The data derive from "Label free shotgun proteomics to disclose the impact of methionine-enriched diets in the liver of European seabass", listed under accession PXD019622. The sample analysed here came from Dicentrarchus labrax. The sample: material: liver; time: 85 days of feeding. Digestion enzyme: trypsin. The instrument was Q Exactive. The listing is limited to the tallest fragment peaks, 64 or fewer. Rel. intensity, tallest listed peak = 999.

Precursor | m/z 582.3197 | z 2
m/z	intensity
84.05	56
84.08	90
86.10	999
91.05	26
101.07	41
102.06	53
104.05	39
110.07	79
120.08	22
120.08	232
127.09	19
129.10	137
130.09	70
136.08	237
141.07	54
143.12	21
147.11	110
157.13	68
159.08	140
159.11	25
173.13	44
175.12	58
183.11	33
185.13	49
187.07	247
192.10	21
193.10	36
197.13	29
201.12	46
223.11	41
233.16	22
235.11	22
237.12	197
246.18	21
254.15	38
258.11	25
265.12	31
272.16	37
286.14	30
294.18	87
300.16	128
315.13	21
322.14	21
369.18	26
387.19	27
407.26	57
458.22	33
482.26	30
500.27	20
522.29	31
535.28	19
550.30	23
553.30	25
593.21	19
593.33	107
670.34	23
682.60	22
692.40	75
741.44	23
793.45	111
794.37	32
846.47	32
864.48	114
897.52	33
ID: GEIATVADLFK
Match confidence: 99%
Other contenders: n/a
Modifications: none
Matched intensity: 69%
Bonds covered: 9 of 10
Neutral mass: 1162.625 Da
Order not fixed by the main ion series: G1-E2
Matched peaks: 84.05 [immonium E-18], 84.08 [immonium K-17], 86.10 [immonium L/I], 102.06 [immonium E], 120.08 [immonium F], 129.10 [y_1-18], 130.09 [y_1-17], 147.11 [y_1], 157.13 [int. IA-28], 159.08 [a_2], 173.13 [int. TV-28], 183.11 [int. TV-18], 185.13 [int. IA], 187.07 [b_2], 201.12 [int. TV], 272.16 [a_3], 286.14 [int. VAD], 294.18 [y_2], 300.16 [b_3], 387.19 [int. TVAD], 407.26 [y_3], 522.29 [y_4], 553.30 [b_6-18], 593.33 [y_5], 692.40 [y_6], 793.45 [y_7], 846.47 [y_8-18], 864.48 [y_8]